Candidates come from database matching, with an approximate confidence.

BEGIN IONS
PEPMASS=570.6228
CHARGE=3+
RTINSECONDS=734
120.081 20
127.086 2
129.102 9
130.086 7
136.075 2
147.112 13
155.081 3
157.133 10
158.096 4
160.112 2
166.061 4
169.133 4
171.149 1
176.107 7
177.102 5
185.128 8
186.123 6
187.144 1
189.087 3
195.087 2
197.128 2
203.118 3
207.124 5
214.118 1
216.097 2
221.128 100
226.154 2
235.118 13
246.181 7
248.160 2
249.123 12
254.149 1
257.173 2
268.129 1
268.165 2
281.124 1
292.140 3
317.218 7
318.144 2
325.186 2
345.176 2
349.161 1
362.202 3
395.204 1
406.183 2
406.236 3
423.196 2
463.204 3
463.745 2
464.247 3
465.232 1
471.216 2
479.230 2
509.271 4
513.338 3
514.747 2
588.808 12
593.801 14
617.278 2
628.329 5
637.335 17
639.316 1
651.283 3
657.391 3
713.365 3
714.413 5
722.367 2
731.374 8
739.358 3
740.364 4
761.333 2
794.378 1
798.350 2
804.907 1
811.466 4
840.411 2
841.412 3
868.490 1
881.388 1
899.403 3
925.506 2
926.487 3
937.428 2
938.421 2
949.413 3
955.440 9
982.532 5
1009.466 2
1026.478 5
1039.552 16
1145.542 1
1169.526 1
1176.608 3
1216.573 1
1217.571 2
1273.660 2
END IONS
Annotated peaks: a(2) at 221.128 | imm. F at 120.081 | y(15)++ at 637.335 | y(13) at 1039.552 | internal PH at 235.118 | y(1) at 147.112 | b(2) at 249.123 | y(14)++ at 588.808 | y(1)-H2O at 129.102 | y(17)++ at 731.374 | y(2) at 246.181 | y(3) at 317.218 | y(1)-NH3 at 130.086 | y(8) at 714.413 | y(15)-H2O++ at 628.329 | internal PH-CO at 207.124 | y(12) at 982.532 | y(9) at 811.466 | internal PV-CO at 169.133 | y(7) at 657.391 | internal PHGGGG at 463.204 | y(14) at 1176.608 | y(5) at 513.338 | b(10) at 899.403 | y(9)++ at 406.236 | internal PHG at 292.140 | internal GP at 155.081 | internal ST at 189.087 | internal STPH at 423.196 | y(17)-H2O++ at 722.367 | y(11) at 925.506 | internal GP-CO at 127.086 | internal PVA at 268.165 | internal GPVA at 325.186 | y(5)++ at 257.173 | internal PHGGG at 406.183 | y(15) at 1273.660 | internal PV at 197.128 | internal HG at 195.087 | b(3)-H2O at 318.144 | y(18)++ at 804.907 | internal GPV at 254.149 | y(10) at 868.490 | internal PHGG at 349.161 | b(10)-H2O at 881.388
Proposed peptide: TFSTPHGGGGPGSGPVAVK
Probability correct: 0.99
Modified residues: none; Elemental formula: C75H116N22O24; Theoretical neutral mass: 1708.8533 Da; Intensity explained: 68%; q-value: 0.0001; From protein: Probable glycine dehydrogenase (decarboxylating) subunit 2 (gcvPB, B5Y9D3); Location: 265-283; Neutral mass: 1708.847 Da; Residues whose order the peaks leave open: S3-T4, S13-G14, P15-V16

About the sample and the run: Recorded for this sample: organism: SEM1b microbial consortium (Ruminiclostridium thermocellum, Coprothermobacter proteolyticus, Methanothermobacter thermautotrophicus and others); material: cells from culture; medium: spruce cellulose medium; time: 18 h. The proteins underwent trypsin digestion. Acquisition: HCD on Q Exactive.